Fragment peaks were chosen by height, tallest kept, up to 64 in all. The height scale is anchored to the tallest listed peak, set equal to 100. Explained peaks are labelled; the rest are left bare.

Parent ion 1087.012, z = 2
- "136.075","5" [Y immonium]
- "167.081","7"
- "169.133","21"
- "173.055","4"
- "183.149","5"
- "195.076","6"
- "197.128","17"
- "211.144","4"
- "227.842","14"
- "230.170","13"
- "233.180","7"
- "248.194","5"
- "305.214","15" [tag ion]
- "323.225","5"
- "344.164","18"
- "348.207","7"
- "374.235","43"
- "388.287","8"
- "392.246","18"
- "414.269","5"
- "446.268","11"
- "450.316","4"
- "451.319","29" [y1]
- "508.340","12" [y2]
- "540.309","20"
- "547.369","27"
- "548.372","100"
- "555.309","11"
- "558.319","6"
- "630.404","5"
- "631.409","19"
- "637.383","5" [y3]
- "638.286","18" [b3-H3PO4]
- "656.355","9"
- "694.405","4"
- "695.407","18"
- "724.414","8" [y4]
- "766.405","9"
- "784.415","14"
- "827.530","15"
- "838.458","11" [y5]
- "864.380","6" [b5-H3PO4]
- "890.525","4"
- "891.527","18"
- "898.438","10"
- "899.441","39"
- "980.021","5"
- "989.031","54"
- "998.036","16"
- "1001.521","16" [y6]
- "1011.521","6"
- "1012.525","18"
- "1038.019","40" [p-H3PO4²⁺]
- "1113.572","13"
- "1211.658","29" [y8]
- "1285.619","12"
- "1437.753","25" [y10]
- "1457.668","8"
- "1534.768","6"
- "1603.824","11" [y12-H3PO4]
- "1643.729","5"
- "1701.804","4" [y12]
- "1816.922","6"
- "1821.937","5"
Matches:
1. [TMTpro]-S[Phospho]PS[Phospho]PEPIYNSEGK[TMTpro], secure, 99%
Mods: a TMTpro tag on the N-terminus, phosphorylation on S1, phosphorylation on S3 and a TMTpro tag on K13 | Calculated monoisotopic mass: 2172.0038 Da | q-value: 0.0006 | Protein: Splicing factor 1 (SF1, Q15637) | Position in protein: 80-92 | Precursor neutral mass: 2172.009 Da

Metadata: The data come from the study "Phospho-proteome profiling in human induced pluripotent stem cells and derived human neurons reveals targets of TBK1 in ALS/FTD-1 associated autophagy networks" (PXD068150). Species of origin: Homo sapiens. Proteins were digested with trypsin. Precursors were fragmented using HCD.